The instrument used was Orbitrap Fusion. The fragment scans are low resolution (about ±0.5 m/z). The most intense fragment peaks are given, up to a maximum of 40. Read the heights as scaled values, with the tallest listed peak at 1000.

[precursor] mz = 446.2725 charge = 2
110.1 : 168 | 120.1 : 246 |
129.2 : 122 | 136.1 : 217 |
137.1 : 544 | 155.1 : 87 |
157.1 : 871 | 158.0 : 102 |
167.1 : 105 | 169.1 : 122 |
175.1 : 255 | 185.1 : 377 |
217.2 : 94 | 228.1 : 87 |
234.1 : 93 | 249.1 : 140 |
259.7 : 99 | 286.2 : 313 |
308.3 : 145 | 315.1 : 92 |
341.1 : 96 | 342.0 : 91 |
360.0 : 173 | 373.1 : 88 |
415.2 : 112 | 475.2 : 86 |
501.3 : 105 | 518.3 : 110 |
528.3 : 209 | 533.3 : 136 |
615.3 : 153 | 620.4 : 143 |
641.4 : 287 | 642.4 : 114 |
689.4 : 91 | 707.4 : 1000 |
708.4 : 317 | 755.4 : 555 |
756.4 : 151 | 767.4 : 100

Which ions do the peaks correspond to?
185.1: y1 +R[+10.0083]; 286.2: y2 +T; 415.2: y3 +E; 528.3: y4 +L; 641.4: y5 +L; 755.4: y6 +N; 707.4: b6; 167.1: y1-H2O; 234.1: b2-NH3; 689.4: b6-H2O; 642.4: y5 13C; 708.4: b6 13C; 756.4: y6 13C

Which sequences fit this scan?
K[+8.0142]NLLETR[+10.0083], probability 99%